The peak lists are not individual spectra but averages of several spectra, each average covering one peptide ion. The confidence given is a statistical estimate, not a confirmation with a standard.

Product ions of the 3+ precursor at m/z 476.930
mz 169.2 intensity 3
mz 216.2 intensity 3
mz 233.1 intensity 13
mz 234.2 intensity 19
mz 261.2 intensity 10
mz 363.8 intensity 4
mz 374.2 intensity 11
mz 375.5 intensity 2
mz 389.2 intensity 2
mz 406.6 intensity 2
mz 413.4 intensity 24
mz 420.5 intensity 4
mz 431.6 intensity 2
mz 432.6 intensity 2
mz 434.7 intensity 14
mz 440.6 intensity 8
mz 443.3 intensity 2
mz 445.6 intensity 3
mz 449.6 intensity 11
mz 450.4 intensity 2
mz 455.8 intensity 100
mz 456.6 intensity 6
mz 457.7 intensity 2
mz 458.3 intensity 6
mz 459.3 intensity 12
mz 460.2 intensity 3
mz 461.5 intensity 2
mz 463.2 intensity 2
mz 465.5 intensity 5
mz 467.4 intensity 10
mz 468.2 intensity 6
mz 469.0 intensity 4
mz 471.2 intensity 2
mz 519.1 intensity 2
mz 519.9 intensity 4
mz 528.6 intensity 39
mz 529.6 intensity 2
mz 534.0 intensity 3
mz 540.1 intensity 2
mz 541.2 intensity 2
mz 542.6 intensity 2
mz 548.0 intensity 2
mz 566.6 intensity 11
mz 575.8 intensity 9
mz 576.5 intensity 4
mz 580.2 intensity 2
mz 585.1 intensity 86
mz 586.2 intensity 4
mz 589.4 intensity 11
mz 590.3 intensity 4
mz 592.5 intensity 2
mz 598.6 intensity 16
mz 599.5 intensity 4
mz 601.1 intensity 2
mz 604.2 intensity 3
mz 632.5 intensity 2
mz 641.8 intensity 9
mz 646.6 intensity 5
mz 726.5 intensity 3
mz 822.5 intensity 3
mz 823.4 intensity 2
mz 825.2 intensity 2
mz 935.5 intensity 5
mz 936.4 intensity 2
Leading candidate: M(+15.99)LLTEVHLLESK (99%)
Modified residues: oxidation on M1
Formula: C63H109N15O20S
Organism: Schizosaccharomyces pombe
Order not fixed by the main ion series: M1-L2, T4-E5, S11-K12
Ions assigned:
234.2,y2 +SK
589.4,y5 +LLE
726.5,y6 +H
363.8,y6++
413.4,y7++ +V
528.6,y9++ +TE
585.1,y10++ +L
261.2,b2 +M(+15.99)L
374.2,b3 +L
604.2,b5 +TE
534.0,b9++
598.6,b10++ +E
216.2,y2-H2O
459.3,y4-NH3
575.8,y10-H2O++
822.5,b7-H2O
935.5,b8-H2O
233.1,a2
641.8,b11++ or y11++
460.2,y4-NH3 isotope
590.3,y5 isotope
823.4,b7-H2O isotope
936.4,b8-H2O isotope

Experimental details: Sample organism: Schizosaccharomyces pombe. Fragmentation method: CID. MS2 resolution: low (0.5 m/z tolerance).